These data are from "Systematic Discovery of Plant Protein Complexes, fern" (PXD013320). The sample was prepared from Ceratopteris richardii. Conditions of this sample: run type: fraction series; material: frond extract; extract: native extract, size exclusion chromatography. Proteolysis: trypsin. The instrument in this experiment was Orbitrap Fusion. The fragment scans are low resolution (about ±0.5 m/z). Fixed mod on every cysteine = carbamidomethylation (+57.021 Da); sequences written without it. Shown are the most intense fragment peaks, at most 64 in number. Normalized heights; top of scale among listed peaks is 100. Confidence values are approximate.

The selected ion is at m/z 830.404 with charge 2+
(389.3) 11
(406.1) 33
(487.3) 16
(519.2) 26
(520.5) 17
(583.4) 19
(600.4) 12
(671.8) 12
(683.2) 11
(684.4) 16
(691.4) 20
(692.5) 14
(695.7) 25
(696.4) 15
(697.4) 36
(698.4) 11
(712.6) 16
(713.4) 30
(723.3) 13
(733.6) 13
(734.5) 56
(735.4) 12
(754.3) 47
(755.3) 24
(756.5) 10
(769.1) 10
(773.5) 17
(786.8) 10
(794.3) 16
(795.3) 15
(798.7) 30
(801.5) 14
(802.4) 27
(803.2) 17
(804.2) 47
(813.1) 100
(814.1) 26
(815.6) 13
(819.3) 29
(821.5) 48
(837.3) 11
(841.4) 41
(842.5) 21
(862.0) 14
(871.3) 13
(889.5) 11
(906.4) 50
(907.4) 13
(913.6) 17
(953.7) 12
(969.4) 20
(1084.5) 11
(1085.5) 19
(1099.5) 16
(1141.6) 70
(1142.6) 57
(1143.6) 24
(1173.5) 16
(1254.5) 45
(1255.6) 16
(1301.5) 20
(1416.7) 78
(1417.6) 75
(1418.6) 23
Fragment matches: 487.3 is y4; 600.4 is y5; 697.4 is y6; 754.3 is y7; 841.4 is y8; 969.4 is y10; 1084.5 is y11; 1141.6 is y12; 1254.5 is y13; 773.5 is y15²⁺; 406.1 is b3; 519.2 is b4; 691.4 is b6; 819.3 is b8; 906.4 is b9; 1173.5 is b12; 1301.5 is b13; 1416.7 is b14; 802.4 is b8-NH3; 821.5 is prec-H2O²⁺; 698.4 is y6 13C; 755.3 is y7 13C; 803.2 is b8-NH3 13C; 842.5 is y8 13C; 907.4 is b9 13C; 1142.6 is y12 13C; 1255.6 is y13 13C; 1417.6 is b14 13C
Best candidate: NYQIGDGASGPLQDPK 0.99
Chemical formula: C71H110N20O26; Calculated monoisotopic mass: 1658.7900 Da; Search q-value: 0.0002